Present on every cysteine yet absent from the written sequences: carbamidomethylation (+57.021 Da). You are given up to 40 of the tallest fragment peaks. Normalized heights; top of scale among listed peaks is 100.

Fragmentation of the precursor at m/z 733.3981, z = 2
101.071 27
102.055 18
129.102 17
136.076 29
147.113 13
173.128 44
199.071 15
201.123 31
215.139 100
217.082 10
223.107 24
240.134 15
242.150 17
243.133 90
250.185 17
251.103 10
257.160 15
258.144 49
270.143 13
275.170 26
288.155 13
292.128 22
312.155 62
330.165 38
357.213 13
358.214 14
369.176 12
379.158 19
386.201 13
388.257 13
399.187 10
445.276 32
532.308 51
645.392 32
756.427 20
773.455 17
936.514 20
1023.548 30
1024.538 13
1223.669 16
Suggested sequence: LESLSYQLSGLQK
ID confidence: confident
Mods: none | Elemental formula: C65H108N16O22 | Monoisotopic mass: 1464.7824 Da | Precursor error: -0.5 ppm | Matched intensity: 91% | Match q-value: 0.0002 | Protein: Lamin-B2 (LMNB2, Q03252) | Species: Homo sapiens | Measured neutral mass: 1464.782 Da
Interpreted peaks:
101.071 27 Imm-Q
102.055 18 Imm-E
129.102 17 y1-18
136.076 29 Imm-Y
147.113 13 y1
173.128 44 int. SL-28
199.071 15 int. ES-18
201.123 31 int. SL
215.139 100 a2
217.082 10 int. ES
223.107 24 int. SY-28
240.134 15 ?
242.150 17 int. QL
243.133 90 b2
250.185 17 ?
251.103 10 int. SY
257.160 15 y2-18
258.144 49 y2-17
270.143 13 int. SLS-18
275.170 26 y2
288.155 13 int. SLS
292.128 22 int. YQ
312.155 62 b3-18
330.165 38 b3
357.213 13 ?
358.214 14 ?
369.176 12 ?
379.158 19 int. SYQ
386.201 13 int. QLSG
388.257 13 y3
399.187 10 ?
445.276 32 y4
532.308 51 y5
645.392 32 y6
756.427 20 y7-17
773.455 17 y7
936.514 20 y8
1023.548 30 y9
1024.538 13 ?
1223.669 16 y11

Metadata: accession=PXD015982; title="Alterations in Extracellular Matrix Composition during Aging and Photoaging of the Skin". Biological source: Homo sapiens. Experimental condition: material: skin, forearm (sun-exposed). The sample was digested using trypsin. The mass spectrometer used for acquisition was LTQ Orbitrap Velos.